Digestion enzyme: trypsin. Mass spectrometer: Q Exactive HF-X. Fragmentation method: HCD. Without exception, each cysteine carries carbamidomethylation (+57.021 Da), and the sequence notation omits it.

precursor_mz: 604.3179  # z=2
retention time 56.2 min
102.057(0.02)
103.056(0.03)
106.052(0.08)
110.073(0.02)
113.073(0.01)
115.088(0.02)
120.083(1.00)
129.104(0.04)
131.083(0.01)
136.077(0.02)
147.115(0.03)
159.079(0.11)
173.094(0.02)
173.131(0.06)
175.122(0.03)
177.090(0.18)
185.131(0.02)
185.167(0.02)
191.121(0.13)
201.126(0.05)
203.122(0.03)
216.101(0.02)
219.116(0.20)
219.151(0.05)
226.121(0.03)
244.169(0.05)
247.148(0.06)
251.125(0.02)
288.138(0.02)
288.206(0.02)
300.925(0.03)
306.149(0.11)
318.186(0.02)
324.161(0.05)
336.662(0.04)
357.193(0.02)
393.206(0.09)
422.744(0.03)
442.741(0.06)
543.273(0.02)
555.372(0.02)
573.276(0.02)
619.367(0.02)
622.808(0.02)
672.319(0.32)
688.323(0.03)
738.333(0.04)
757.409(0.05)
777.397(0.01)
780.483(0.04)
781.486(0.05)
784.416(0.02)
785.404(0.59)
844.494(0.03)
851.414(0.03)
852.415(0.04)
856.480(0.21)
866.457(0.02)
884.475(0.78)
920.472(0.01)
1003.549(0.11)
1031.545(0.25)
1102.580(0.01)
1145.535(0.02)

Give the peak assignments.
| m/z | ion |
|---|---|
| 102.06 | Imm-E |
| 106.05 | y1 |
| 120.08 | Imm-F |
| 159.08 | y2-18 |
| 177.09 | y2 |
| 191.12 | internal FA-28 |
| 219.12 | internal FA |
| 219.15 | internal VF-28 |
| 247.15 | internal VF |
| 306.15 | y3-18 |
| 318.19 | internal VFA |
| 324.16 | y3 |
| 336.66 | b5^2 |
| 357.19 | b3 |
| 393.21 | b6^2 |
| 442.74 | b7^2 |
| 543.27 | b4 |
| 672.32 | b5 |
| 757.41 | a6 |
| 785.40 | b6 |
| 856.48 | a7 |
| 866.46 | b7-18 |
| 884.48 | b7 |
| 1003.55 | a8 |
| 1031.55 | b8 |
| 1102.58 | b9 |

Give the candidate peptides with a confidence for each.
RAEWEIVFAS (prob. 99%)

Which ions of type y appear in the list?
y1, y2 and y3.

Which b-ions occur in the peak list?
b3, b4, b5, b6, b7, b8 and b9.

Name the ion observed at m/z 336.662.
The ion at m/z 336.662 is b5^2, corresponding to the first 5 residues (RAEWE), charge 2+.

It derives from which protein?
S-ribosylhomocysteine lyase (luxS, A0A4R9CN11, Carnobacterium divergens), residues 145 to 154.